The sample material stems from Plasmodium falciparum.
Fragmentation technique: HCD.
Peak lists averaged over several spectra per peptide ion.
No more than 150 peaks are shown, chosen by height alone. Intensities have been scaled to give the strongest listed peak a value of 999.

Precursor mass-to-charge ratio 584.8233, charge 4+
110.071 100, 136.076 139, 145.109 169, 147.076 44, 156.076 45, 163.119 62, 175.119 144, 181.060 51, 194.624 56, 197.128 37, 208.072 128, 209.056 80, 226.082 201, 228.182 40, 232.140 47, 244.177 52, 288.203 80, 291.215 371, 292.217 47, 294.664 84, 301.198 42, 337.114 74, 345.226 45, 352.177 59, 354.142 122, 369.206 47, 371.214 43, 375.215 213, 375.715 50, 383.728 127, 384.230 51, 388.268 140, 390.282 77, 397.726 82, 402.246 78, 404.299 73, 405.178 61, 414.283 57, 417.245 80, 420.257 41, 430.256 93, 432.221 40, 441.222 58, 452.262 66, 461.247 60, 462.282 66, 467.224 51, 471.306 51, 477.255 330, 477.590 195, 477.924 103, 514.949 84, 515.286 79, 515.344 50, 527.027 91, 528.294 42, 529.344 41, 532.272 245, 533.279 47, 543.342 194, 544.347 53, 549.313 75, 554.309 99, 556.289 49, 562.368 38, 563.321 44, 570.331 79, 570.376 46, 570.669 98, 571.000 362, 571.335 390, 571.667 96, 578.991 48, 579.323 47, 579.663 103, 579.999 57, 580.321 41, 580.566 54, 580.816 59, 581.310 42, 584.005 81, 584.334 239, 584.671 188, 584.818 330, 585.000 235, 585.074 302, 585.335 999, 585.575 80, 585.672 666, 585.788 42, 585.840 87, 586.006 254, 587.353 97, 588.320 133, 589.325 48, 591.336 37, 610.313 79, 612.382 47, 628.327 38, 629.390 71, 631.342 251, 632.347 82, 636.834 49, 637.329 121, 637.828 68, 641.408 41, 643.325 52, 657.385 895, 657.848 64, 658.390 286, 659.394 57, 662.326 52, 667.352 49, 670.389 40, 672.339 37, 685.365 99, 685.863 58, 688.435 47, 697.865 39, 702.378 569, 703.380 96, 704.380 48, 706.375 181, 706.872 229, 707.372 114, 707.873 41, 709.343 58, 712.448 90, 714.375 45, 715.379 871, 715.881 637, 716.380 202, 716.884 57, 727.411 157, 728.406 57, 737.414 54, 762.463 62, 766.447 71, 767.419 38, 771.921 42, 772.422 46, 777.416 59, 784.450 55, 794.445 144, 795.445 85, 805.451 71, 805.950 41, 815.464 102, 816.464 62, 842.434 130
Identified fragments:
175.119  y1 +R
194.624  y3(2+) +GR
588.320  y5 +AE
294.664  y5(2+)
352.177  y6(2+) +D
610.313  y9(2+) +K(itraq4)ED
715.379  y11(2+) +PI
477.255  y11(3+)
771.921  y12(2+) +L
514.949  y12(3+)
244.177  b1 +(itraq4)-V
430.256  b2 +W
543.342  b3 +L
657.385  b4 +N
794.445  b5 +H
397.726  b5(2+)
371.214  y3-17
657.848  y10-18(2+)
706.375  y11-18(2+)
706.872  y11-17(2+)
777.416  b5-17
515.344  a3
629.390  a4
766.447  a5
580.566  p-17(4+)
584.818  p(4+)
612.382  internal PIK(itraq4)E
727.411  internal PIK(itraq4)ED
842.434  internal PIK(itraq4)EDD
110.071  imm H
145.109  whole tag
477.590  y11(3+) iso1
477.924  y11(3+) iso2
515.286  y12(3+) iso1
544.347  b3 iso1
580.816  p-17(4+) iso1
585.074  p(4+) iso1
589.325  y5 iso1
658.390  b4 iso1
659.394  b4 iso2
707.372  y11-17(2+) iso1
707.873  y11-17(2+) iso2
715.881  y11(2+) iso1
716.380  y11(2+) iso2
716.884  y11(2+) iso3
728.406  internal PIK(itraq4)ED iso1
772.422  y12(2+) iso1
795.445  b5 iso1
Assignment: (itraq4)-VWLNHLPIK(itraq4)EDDAEGRR
ID confidence: 0.99
Theoretical neutral mass: 2335.2640 Da
Order not fixed by the main ion series: P7-I8, K9-D11, A13-E14, G15-R16